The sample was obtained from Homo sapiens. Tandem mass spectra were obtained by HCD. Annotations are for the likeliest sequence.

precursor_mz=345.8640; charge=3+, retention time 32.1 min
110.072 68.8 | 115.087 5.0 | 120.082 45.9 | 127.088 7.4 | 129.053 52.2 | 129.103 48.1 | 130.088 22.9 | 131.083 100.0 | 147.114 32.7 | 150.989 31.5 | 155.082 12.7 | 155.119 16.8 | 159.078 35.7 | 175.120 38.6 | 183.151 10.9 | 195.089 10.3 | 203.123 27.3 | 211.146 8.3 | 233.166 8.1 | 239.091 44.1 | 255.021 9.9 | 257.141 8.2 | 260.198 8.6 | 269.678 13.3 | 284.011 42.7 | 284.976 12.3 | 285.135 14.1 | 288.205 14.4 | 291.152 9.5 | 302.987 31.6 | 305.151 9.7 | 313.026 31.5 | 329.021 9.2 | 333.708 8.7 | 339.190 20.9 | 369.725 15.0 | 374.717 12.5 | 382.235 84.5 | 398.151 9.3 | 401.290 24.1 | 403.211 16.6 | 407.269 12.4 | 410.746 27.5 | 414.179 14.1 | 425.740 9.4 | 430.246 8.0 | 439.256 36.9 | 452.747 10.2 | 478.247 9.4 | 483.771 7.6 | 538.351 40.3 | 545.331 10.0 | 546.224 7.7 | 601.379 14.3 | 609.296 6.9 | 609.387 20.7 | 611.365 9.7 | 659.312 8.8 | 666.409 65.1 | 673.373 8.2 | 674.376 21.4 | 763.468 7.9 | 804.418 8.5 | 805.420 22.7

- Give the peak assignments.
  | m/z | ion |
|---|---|
| 175.120 | y1 |
| 288.205 | y2 |
| 401.290 | y3 |
| 538.351 | y4 |
| 269.678 | y4^2 |
| 609.387 | y5 |
| 666.409 | y6 |
| 333.708 | y6^2 |
| 763.468 | y7 |
| 382.235 | y7^2 |
| 410.746 | y8^2 |
| 439.256 | y9^2 |
| 159.078 | b2 |
| 131.083 | a2 |
| 127.088 | int(GP-CO) |
| 155.082 | int(GP) |
| 110.072 | immonium H |

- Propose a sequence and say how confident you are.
  SAGGPGAHILR (prob. 99%)

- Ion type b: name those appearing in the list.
  b2.